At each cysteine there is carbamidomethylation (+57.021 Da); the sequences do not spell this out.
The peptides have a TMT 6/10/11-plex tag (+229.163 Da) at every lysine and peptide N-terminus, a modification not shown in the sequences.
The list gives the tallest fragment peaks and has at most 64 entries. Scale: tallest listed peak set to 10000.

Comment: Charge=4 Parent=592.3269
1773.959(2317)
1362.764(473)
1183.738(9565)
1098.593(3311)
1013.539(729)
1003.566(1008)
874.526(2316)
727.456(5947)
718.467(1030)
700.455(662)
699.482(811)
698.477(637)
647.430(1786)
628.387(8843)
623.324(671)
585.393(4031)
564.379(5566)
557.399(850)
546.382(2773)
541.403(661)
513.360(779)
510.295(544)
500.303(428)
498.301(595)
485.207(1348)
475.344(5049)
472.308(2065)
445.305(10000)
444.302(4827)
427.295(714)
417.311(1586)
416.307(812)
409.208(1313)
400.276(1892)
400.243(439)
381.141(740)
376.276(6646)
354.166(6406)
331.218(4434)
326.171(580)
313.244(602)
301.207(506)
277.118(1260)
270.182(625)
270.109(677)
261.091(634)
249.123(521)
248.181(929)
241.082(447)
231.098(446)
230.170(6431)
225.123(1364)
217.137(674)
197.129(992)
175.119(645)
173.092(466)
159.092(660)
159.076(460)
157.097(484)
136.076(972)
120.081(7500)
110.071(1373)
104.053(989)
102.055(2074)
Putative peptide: AVLDVFEEGTEASAATAVK
Probability correct: 99%
Modifications: only the fixed ones
Theoretical neutral mass: 2365.2783 Da
Error: +0.1 ppm
Source protein: Alpha-1-antichymotrypsin (SERPINA3, P01011)
Location: 361-379
Taxon: Homo sapiens
Neutral mass: 2365.278 Da
Annotation: y1 376.276; y2 475.344; y3 546.382; y4 647.430; y5 718.467; b1 301.207; b2 400.276; b3 513.360; b4 628.387; b5 727.456; b6 874.526; b7 1003.566; y5-H2O 700.455; immonium E 102.055; immonium F 120.081; cleaved tag 230.170

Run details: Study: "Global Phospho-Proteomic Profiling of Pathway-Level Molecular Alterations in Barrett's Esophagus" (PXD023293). The biological source of the sample is Homo sapiens. Experimental condition: material: esophageal biopsy; multiplexed: Barrett's esophagus, paired adjacent normal and non-Barrett's control biopsies. Proteolysis was carried out with trypsin. Which instrument? Q Exactive HF-X. The peak lists were processed by MaxQuant, which moves fragments of known charge to their 1+ m/z.